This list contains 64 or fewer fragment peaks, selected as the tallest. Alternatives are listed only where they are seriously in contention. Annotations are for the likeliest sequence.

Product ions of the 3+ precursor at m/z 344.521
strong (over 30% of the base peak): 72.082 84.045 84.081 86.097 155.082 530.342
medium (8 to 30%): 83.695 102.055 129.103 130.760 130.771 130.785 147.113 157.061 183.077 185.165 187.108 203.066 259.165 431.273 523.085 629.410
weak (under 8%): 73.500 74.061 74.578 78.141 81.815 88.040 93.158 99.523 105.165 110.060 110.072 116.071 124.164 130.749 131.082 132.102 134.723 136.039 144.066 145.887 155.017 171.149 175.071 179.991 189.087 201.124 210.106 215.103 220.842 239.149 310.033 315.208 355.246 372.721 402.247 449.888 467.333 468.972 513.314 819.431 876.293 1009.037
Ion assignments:
* 147.113 = y1 +K
* 74.061 = y1^2+
* 431.273 = y3 +RQ
* 530.342 = y4 +V
* 629.410 = y5 +V
* 315.208 = y5^2+
* 372.721 = y6^2+ +D
* 129.103 = y1-18
* 513.314 = y4-17
* 183.077 = b2-18
* 102.055 = a1
* 355.246 = internal-VVR
* 72.082 = Imm-V
* 84.045 = Imm-E-18
* 84.081 = Imm-K-17
* 88.040 = Imm-D
Proposed peptides:
- EASDVVRQK	99%
Modifications: none | Formula: C42H74N14O16 | Bond coverage: 5 of 8 | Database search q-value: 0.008 | Source protein: Enhancer of polycomb homolog 2 (EPC2, Q52LR7) | Residues: 326-334 | Species: Homo sapiens | Observed mass: 1030.541 Da | Order taken from the database: E1-S3, R7-Q8

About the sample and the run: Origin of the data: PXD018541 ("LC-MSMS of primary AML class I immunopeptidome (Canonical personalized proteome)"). Species: Homo sapiens. Measurement was carried out with no protease digestion. Instrument of acquisition: Q Exactive HF.